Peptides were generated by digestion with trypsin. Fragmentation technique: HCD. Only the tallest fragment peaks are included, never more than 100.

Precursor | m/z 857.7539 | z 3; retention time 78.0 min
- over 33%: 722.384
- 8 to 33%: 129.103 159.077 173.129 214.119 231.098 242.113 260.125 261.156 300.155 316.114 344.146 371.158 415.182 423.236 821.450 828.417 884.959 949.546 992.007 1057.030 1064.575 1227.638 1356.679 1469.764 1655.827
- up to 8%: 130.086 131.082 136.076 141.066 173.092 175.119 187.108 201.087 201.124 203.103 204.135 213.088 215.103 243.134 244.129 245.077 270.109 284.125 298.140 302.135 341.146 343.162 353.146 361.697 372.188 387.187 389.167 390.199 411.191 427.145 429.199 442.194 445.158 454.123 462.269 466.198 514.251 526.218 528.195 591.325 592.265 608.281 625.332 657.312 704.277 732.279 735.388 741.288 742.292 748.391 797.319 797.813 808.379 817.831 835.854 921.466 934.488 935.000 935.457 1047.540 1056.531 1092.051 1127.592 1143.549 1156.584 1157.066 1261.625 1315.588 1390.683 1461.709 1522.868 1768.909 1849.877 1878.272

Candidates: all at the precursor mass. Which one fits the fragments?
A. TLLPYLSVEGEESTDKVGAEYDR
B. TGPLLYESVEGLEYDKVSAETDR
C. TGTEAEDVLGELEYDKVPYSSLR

C, that is, TGTEAEDVLGELEYDKVPYSSLR. Matched ions (b and y): 1 for A, 2 for B and 25 for C.

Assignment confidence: 0.99
Fragment annotation:
131.08  a2
136.08  immonium Y
141.07  b2-H2O
159.08  b2
173.09  EA-CO internal
173.13  SL-CO internal
175.12  y1
187.11  DV-CO internal
201.09  EA internal
201.12  SL internal
203.10  TE-CO internal
213.09  TE-H2O internal
215.10  DV internal
231.10  TE internal
242.11  b3-H2O
243.13  EL internal
244.13  DK internal
245.08  ED internal
260.13  b3
284.13  TEA-H2O internal
300.16  LGE internal
302.14  TEA internal
316.11  AED internal
344.15  EDV internal
361.70  y6²⁺
371.16  b4-H2O
389.17  b4
415.18  AEDV internal
429.20  GELE internal
442.19  b5-H2O
445.16  EAED internal
462.27  y4
625.33  y5
704.28  b7
722.38  y6
735.39  y12²⁺
821.45  y7
828.42  y14²⁺
884.96  y15²⁺
934.49  y16²⁺
949.55  y8
992.01  y17²⁺
1047.54  y9-NH3
1056.53  y18²⁺
1057.03  y18²⁺ M+1
1064.58  y9
1092.05  y19²⁺
1227.64  y10
1356.68  y11
1469.76  y12
1655.83  y14
1768.91  y15
1849.88  b17